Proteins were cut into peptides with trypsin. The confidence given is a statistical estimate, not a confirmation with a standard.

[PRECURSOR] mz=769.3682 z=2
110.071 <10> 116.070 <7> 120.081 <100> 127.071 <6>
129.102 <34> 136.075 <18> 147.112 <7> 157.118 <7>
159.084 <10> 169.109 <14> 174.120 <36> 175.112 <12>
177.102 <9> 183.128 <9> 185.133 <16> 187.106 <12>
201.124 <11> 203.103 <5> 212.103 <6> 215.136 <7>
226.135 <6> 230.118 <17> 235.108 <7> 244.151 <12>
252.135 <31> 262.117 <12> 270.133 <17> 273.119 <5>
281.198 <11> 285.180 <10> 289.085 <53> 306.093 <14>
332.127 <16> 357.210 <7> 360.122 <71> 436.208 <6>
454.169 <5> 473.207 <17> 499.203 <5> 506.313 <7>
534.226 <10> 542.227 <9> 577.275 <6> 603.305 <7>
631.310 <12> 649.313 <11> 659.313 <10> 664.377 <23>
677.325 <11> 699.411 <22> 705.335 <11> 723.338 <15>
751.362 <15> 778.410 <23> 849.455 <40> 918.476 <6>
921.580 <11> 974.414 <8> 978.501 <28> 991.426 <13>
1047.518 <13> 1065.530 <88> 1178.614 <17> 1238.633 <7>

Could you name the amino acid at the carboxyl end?
Arginine, i.e. R.

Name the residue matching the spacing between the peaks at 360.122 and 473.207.
The spacing of 113.085 matches leucine or isoleucine (L/I), whose residue mass is 113.084.

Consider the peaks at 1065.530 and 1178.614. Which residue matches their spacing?
The residue matching the gap of 113.084 is leucine or isoleucine (L/I), residue mass 113.084.

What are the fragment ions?
imm F	120.081
internal-LS	201.124
internal-NGT	273.119
b2	289.085
a3	332.127
b3	360.122
b4	473.207
y4	506.313
b5-H2O	542.227
y6	664.377
y8	849.455
y9	978.501
y10-H2O	1047.518
y10	1065.530
y11	1178.614

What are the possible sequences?
[Acetyl]-MDALSEANGTFALR [almost certain, 99%]